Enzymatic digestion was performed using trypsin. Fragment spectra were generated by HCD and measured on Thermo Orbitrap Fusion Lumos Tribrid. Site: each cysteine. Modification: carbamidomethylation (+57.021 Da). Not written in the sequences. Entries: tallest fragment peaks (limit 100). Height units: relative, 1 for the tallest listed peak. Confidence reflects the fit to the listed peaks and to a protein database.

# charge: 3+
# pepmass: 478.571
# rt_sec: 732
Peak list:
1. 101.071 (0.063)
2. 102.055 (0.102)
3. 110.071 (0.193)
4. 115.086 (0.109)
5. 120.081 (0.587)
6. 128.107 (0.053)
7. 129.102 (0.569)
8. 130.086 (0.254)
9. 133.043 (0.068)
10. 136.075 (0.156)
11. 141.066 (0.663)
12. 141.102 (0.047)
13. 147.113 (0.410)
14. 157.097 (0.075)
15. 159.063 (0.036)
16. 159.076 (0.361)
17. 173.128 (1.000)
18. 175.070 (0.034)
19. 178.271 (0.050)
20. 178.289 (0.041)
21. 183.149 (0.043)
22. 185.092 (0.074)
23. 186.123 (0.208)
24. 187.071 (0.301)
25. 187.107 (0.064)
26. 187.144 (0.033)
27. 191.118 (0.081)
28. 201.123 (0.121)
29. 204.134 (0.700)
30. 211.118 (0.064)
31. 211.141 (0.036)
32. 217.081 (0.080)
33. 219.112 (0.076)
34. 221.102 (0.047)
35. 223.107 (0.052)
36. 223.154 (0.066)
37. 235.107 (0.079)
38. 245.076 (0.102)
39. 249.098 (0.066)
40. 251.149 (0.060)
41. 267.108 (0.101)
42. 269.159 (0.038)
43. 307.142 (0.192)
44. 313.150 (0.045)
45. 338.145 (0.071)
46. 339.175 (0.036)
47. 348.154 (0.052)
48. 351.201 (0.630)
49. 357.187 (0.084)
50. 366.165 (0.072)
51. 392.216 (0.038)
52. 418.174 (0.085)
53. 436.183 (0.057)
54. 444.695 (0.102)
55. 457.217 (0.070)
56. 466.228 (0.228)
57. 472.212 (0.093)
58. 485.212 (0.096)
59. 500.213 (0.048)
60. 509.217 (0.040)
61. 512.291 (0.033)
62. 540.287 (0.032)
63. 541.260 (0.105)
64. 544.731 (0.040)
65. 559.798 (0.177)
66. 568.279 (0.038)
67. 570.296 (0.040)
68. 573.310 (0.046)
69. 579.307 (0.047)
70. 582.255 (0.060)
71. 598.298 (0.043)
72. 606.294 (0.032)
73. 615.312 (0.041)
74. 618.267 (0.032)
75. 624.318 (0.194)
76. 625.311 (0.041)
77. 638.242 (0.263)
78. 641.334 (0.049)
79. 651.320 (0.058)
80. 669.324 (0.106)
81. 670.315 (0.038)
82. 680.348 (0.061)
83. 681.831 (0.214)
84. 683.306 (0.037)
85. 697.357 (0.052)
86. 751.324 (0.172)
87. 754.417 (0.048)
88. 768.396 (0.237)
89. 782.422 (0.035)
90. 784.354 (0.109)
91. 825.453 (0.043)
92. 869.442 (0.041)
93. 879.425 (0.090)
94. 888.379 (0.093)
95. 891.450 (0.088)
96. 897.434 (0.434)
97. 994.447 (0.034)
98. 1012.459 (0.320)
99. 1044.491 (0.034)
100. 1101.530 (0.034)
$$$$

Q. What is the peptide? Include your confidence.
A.
1. ADEARPNTIDFGK	confident

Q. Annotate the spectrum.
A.
102.06 → E immonium
120.08 → F immonium
129.10 → y(1)-18
130.09 → y(1)-17
147.11 → y(1)
159.08 → a(2)
186.12 → y(2)-18
187.07 → b(2)
187.11 → y(2)-17
204.13 → y(2)
313.15 → internal PNT
339.18 → internal EAR-18
351.20 → y(3)
357.19 → internal EAR
466.23 → y(4)
472.21 → internal DEAR
541.26 → internal PNTID
559.80 → y(10)^2
579.31 → y(5)
615.31 → y(11)-18^2
624.32 → y(11)^2
680.35 → y(6)
681.83 → y(12)^2
891.45 → y(8)

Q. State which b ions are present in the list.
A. b2.

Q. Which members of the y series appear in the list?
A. y1, y2, y3, y4, y5, y6, y8, y10, y11 and y12.

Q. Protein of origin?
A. Receptor-type tyrosine-protein phosphatase F (PTPRF, P10586), residues 860 to 872.

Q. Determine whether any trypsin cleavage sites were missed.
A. The peptide contains none.